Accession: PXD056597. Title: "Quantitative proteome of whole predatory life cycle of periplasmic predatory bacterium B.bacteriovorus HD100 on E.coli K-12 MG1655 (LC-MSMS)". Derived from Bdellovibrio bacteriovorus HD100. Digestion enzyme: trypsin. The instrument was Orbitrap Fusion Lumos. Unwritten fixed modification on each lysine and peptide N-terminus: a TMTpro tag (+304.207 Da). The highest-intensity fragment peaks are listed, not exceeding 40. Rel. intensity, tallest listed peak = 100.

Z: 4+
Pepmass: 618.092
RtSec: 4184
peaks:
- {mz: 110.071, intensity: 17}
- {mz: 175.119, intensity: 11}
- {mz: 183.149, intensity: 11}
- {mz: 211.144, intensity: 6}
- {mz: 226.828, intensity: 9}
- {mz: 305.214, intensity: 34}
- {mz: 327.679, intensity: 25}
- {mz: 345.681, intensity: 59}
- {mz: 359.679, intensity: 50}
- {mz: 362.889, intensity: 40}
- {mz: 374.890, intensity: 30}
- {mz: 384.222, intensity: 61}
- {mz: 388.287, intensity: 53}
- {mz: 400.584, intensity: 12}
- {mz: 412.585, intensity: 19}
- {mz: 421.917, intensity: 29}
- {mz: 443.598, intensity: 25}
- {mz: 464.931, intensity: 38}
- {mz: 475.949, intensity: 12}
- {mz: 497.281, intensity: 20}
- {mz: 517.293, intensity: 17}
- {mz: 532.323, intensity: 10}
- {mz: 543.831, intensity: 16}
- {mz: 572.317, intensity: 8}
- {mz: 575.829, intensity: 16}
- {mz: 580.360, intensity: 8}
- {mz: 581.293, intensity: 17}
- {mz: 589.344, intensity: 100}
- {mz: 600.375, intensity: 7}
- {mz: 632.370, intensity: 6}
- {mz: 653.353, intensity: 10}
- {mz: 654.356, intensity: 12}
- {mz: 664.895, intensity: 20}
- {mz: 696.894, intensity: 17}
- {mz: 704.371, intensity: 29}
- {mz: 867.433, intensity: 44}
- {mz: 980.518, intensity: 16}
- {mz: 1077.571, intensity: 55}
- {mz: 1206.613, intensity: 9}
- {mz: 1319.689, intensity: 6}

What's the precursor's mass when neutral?
Take the m/z, subtract 1.00728, multiply what remains by 4, and you get 2468.339 Da.

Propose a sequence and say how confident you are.
M[Oxidation]EHKIEPLYDGPLFR (0.99)

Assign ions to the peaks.
imm(H) = 110.071, y1 = 175.119, int PL-CO = 183.149, int PL = 211.144, whole tag = 305.214, b3^2 = 359.679, b4^3 = 384.222, b5^3 = 421.917, b6^3 = 464.931, b7^3 = 497.281, b2-CH4SO = 517.293, y4 = 532.323, y5-NH3 = 572.317, b4^2 = 575.829, b2 = 581.293, y5 = 589.344, b5^2 = 632.370, b3-CH4SO = 654.356, b6^2 = 696.894, y6 = 704.371, y7 = 867.433, y8 = 980.518, y9 = 1077.571, y10 = 1206.613, y11 = 1319.689

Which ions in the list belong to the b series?
b2, b3, b4, b5, b6 and b7.

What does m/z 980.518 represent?
The peak at m/z 980.518 is the ion y8, which here means the last 8 residues (LYDGPLFR), charge 1+.